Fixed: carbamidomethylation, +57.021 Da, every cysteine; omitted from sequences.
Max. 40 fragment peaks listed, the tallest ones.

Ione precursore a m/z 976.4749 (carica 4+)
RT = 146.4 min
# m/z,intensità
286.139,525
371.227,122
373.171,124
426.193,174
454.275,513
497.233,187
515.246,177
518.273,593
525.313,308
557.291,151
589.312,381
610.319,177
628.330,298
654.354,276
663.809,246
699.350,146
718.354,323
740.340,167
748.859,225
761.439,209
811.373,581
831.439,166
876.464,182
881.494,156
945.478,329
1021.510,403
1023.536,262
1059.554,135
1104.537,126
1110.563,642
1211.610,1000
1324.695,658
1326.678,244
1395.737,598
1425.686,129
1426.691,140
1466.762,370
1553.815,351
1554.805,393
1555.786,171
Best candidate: CIISHEAPITM[Oxidation]GVAAEIAATIQDECFLNLEAPVM[Oxidation]R
Estimated probability: 90%
Precursor error: -0.5 ppm
Matched intensity: 40%
Neutral mass: 3901.870 Da
Order not fixed by the main ion series: C1-E6, P8-I9, T10-G12, A15-L27, P32-R35
Labelled peaks: 518.273 is y4, 589.312 is y5, 718.354 is y6, 831.439 is y7, 945.478 is y8, 740.340 is b6, 811.373 is b7, 1021.510 is b9, 663.809 is b12^2+, 1425.686 is b13, 748.859 is b14^2+, 454.275 is y4-CH4SO, 525.313 is y5-CH4SO, 654.354 is y6-CH4SO, 1104.537 is b10-H2O, 1426.691 is b13 isotope

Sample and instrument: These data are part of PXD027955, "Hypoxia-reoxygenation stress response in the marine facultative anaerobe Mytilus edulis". Taxonomy: Mytilus edulis. The sample: material: digestive gland mitochondria; extract: phosphoprotein enrichment; treatment: hypoxia-reoxygenation (10 min anoxia, 15 min reoxygenation). Protease used: trypsin. Spectra from Q Exactive.